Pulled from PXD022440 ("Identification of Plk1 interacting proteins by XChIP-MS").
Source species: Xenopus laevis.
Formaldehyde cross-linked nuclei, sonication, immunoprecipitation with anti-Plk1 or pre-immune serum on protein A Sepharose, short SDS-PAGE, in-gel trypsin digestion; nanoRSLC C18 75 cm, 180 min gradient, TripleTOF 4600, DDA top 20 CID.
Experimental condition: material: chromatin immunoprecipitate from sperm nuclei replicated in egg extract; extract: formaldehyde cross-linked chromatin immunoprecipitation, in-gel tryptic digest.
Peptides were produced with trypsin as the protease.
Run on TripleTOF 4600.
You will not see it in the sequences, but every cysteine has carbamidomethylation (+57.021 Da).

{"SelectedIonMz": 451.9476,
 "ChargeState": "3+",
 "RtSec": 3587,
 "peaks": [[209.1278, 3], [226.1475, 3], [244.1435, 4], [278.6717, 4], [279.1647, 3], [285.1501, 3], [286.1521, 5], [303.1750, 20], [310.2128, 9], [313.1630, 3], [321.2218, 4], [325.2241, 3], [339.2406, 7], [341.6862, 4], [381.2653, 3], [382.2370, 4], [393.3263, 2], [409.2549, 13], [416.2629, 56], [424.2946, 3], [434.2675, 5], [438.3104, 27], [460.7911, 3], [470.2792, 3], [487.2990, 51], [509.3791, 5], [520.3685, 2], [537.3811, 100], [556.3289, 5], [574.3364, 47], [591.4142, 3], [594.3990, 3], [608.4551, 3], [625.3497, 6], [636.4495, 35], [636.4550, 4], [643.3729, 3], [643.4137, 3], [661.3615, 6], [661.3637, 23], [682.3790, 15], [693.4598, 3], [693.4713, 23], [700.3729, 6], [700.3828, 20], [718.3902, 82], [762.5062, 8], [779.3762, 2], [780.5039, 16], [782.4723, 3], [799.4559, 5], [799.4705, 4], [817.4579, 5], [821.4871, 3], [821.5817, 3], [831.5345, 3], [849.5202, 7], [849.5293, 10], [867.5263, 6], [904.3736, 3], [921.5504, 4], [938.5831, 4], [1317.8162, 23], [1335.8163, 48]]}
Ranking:
- KPIVVVGSSALQR, very high, 99%
Molecular formula: C60H108N18O17 | Mass error: +5.2 ppm | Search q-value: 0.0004 | Taxon: Xenopus laevis | Measured neutral mass: 1352.821 Da | Residues whose order the peaks leave open: K1-I3, Q12-R13
Annotation:
- 303.1750: y2
- 416.2629: y3
- 487.2990: y4
- 574.3364: y5
- 661.3637: y6
- 718.3902: y7
- 817.4579: y8
- 339.2406: b3
- 438.3104: b4
- 537.3811: b5
- 636.4495: b6
- 693.4713: b7
- 780.5039: b8
- 867.5263: b9
- 434.2675: b9^2+
- 938.5831: b10
- 286.1521: y2-NH3
- 470.2792: y4-NH3
- 556.3289: y5-H2O
- 700.3729: y7-H2O
- 799.4559: y8-H2O
- 209.1278: b2-NH3
- 310.2128: b6-NH3^2+
- 762.5062: b8-H2O
- 382.2370: b8-NH3^2+
- 849.5202: b9-H2O
- 921.5504: b10-NH3
- 460.7911: b10-H2O^2+
- 608.4551: a6